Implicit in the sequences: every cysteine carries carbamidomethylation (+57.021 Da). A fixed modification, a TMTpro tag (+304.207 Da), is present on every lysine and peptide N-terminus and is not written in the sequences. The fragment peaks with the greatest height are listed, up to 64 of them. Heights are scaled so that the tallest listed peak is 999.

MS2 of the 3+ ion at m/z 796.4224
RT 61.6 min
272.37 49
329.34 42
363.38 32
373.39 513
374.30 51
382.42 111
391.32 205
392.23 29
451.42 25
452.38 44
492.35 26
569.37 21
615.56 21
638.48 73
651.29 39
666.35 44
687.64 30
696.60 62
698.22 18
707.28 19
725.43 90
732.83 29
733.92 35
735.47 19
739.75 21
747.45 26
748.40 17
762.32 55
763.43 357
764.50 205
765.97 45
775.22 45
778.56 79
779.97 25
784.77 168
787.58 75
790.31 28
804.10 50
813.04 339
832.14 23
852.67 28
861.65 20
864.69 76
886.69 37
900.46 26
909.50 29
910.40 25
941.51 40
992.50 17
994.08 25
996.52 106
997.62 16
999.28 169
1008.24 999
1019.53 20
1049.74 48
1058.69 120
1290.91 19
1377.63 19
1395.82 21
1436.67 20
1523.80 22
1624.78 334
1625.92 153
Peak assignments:
m/z 272.37: y2 +PR
m/z 373.39: y3 +T
m/z 569.37: y5 +PV
m/z 666.35: y6 +P
m/z 763.43: y7 +P
m/z 382.42: y7 2+
m/z 864.69: y8 +T
m/z 992.50: y9 +Q
m/z 696.60: y13 2+
m/z 832.14: y16 2+ +PSS
m/z 452.38: b1 +F
m/z 638.48: b3 +SV
m/z 725.43: b4 +S
m/z 909.50: b6 +PS
m/z 996.52: b7 +S
m/z 1395.82: b11
m/z 1523.80: b12 +Q
m/z 1624.78: b13 +T
m/z 813.04: b13 2+
m/z 1008.24: b17 2+
m/z 1058.69: b18 2+ +T
m/z 804.10: b13-H2O 2+
m/z 852.67: b14-H2O 2+
m/z 999.28: b17-H2O 2+
m/z 1049.74: b18-H2O 2+
m/z 374.30: y3 M+1
m/z 764.50: y7 M+1
m/z 997.62: b7 M+1
m/z 1625.92: b13 M+1
Top candidate: FSVSPSSPSSQQTPPPVTPR (very high, 99%)
Modifications: only the fixed ones
Theoretical neutral mass: 2386.2453 Da
Share of listed intensity explained: 75%
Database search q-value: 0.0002

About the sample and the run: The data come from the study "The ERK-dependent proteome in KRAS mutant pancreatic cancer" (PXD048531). The sample comes from Homo sapiens. Experimental condition: material: cultured cells; health: pancreatic ductal adenocarcinoma (KRAS mutant); extract: total peptides (global proteome); multiplexed conditions: SCH772984 1 uM vs vehicle (DMSO), 1 h and 24 h; fraction: 8. Digestion enzyme: trypsin. Instrument: Orbitrap Fusion Lumos (fragmentation by CID). Fragments were measured at unit resolution, so match them within 0.5 m/z.